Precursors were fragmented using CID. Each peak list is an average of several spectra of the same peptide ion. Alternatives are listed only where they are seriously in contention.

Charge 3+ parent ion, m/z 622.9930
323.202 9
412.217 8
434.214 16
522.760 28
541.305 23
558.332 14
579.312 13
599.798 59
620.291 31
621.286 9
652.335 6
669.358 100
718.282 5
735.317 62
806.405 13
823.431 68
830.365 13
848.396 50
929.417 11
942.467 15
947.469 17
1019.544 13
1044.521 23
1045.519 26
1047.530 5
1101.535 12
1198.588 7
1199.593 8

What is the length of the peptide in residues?
The peptide is 17 residues long.

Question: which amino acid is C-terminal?
That is arginine (R).

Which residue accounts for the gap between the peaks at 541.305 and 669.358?
Taking the difference yields 128.053, in agreement with glutamine (Q), residue mass 128.059.

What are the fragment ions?
y3 +MQR at 434.21, y4 +W at 620.29, y5 +D at 735.32, y6 +L at 848.40, y7 +V at 947.47, y8 +P at 1044.52, y8++ at 522.76, y9 +G at 1101.54, y10 +P at 1198.59, y10++ at 599.80, b6 at 541.31, b7 +Q at 669.36, b9 +PG at 823.43, b9++ at 412.22, b11 +PV at 1019.54, y5-NH3 at 718.28, b7-NH3 at 652.34, b9-NH3 at 806.41, internal PGPVLD at 579.31, y4 M+1 at 621.29, y8 M+1 at 1045.52, y10 M+1 at 1199.59

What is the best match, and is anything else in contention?
KGVQGAQPGPVLDWMQR (99%)

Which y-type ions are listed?
y3, y4, y5, y6, y7, y8, y9 and y10.